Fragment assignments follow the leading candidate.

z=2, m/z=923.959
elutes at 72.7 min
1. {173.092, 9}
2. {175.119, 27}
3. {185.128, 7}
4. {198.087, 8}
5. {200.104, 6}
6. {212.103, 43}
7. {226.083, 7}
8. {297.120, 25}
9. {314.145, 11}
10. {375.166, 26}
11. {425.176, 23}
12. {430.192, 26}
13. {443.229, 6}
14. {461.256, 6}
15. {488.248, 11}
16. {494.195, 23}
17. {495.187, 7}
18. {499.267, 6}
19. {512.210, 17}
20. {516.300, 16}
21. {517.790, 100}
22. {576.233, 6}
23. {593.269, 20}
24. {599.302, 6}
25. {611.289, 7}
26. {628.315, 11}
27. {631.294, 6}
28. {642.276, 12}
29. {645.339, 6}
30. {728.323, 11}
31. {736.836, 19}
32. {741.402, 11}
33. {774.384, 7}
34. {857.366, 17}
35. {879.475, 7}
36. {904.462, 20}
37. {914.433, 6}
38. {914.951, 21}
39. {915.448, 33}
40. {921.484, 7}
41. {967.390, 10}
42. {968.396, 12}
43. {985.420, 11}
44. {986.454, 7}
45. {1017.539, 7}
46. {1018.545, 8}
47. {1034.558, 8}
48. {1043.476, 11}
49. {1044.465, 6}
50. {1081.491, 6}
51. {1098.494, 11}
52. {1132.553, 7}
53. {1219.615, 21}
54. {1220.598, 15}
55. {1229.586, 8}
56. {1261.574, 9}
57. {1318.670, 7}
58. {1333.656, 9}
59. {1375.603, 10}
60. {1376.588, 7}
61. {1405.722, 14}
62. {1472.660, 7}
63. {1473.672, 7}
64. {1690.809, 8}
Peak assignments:
175.119 → y_1
198.087 → a_2
200.104 → internal-AQ
226.083 → b_2
297.120 → b_3
314.145 → internal-NAQ
425.176 → b_4
494.195 → b_5-H2O
495.187 → b_5-NH3
499.267 → y_4-NH3
512.210 → b_5
516.300 → y_4
517.790 → y_8^2
593.269 → b_6-H2O
611.289 → b_6
628.315 → y_5-NH3
645.339 → y_5
741.402 → y_6-NH3
904.462 → y_7-NH3
914.951 → p-H2O^2
915.448 → p-NH3^2
921.484 → y_7
1017.539 → y_8-NH3
1018.545 → y_8-NH3 M+1
1034.558 → y_8
1132.553 → y_9-NH3
1219.615 → y_10-NH3
1318.670 → y_11-NH3
1405.722 → y_12-NH3
Candidate: (-17.03)-QNAQSVSDIYIEANRR
Confidence: confident, 99%
Could also be: none close
Mods: cyclisation to pyroglutamate on the N-terminus
Elemental formula: C77H123N25O28
Calculated mass: 1845.8969 Da
Explained intensity: 56%
Cleavages seen: 10 of 15
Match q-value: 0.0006
Organism: Cupriavidus metallidurans
Neutral mass: 1845.903 Da
Stretches of unproven order: Q1-N2, S7-D8, Y10-I11, A13-R15

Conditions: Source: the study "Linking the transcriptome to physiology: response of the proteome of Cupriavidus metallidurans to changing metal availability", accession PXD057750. This sample is of Cupriavidus metallidurans CH34 origin. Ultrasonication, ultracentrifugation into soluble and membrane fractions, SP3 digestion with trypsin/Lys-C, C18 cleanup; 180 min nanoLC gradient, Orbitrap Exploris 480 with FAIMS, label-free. Sample conditions: medium: Tris-buffered mineral salt medium with sodium gluconate. Digest: trypsin. Acquisition details: instrument Orbitrap Exploris 480, fragmentation HCD.